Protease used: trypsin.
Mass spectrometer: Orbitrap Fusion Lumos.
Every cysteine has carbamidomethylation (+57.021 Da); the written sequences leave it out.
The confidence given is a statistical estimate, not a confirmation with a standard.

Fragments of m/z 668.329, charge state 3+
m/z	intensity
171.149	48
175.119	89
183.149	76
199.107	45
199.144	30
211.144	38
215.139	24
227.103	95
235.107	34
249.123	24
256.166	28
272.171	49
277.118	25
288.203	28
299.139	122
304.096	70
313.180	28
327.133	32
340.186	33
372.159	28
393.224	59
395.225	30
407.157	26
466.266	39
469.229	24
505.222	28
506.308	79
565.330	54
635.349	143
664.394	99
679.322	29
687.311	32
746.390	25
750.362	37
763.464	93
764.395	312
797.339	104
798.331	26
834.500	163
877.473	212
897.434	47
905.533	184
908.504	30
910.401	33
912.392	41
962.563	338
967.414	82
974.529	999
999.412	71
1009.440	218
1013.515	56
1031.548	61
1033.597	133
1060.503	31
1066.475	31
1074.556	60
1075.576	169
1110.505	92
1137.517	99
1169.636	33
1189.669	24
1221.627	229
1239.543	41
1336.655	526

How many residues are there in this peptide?
Number of residues: 18.

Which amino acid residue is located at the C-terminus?
R, that is, arginine.

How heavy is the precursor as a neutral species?
2001.965 Da, where the mass equals 3 times (m/z − 1.00728).

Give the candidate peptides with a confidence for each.
  YYGGESASITPLEELFAR (firm)

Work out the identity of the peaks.
175.119 y1, 299.139 a2, 327.133 b2, 340.186 PLE internal, 393.224 y3, 407.157 YGGE internal, 469.229 PLEE internal, 506.308 y4, 635.349 y5, 764.395 y6, 877.473 y7, 910.401 b9-H2O, 974.529 y8, 1075.576 y9
Likely interfering peptide: GDMAGAAVVVATFK (2+, m/z 668.85): 304.096 b3, 395.225 y3, 466.266 y4, 565.330 y5, 962.563 y10, 1033.597 y11